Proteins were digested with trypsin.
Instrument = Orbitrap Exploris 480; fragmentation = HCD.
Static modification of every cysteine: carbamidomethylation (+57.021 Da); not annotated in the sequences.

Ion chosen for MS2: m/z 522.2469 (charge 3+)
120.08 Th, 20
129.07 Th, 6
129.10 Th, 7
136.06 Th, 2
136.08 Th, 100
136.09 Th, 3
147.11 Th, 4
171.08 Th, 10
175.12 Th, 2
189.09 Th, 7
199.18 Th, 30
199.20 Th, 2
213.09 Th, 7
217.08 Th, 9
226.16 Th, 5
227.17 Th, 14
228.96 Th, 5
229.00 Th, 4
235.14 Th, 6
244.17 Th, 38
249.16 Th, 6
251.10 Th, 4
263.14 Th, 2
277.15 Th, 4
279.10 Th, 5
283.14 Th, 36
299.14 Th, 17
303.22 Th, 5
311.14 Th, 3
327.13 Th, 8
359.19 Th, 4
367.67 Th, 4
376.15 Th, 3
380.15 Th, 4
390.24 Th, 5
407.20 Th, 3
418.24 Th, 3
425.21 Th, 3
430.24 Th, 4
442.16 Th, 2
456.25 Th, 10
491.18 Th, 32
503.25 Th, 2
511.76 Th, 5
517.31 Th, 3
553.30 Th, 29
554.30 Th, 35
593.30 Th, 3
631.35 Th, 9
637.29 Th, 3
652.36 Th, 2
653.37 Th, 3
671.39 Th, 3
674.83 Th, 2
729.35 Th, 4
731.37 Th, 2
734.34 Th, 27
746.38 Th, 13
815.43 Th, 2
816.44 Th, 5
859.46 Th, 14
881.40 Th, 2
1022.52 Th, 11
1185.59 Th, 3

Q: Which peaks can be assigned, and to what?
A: 147.11 [y1 +K], 303.22 [y2 +R], 418.24 [y3 +D], 517.31 [y4 +V], 631.35 [y5 +N], 746.38 [y6 +D], 859.46 [y7 +L], 430.24 [y7 2+], 1022.52 [y8 +Y], 511.76 [y8 2+], 1185.59 [y9 +Y], 593.30 [y9 2+], 674.83 [y10 2+ +Y], 217.08 [b2 +TD], 380.15 [b3 +Y], 129.10 [y1-H2O], 729.35 [y6-NH3], 503.25 [y8-NH3 2+], 189.09 [a2], 442.16 [internal DYY], 136.08 [immonium Y]

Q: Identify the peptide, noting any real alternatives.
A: TDYYYLDNVDRK (near certain)
Probable second peptide in the scan: LIYVPPPDK [z=2] - 227.17 [b2], 359.19 [y3], 390.24 [b3], 456.25 [y4], 553.30 [y5], 652.36 [y6], 815.43 [y7]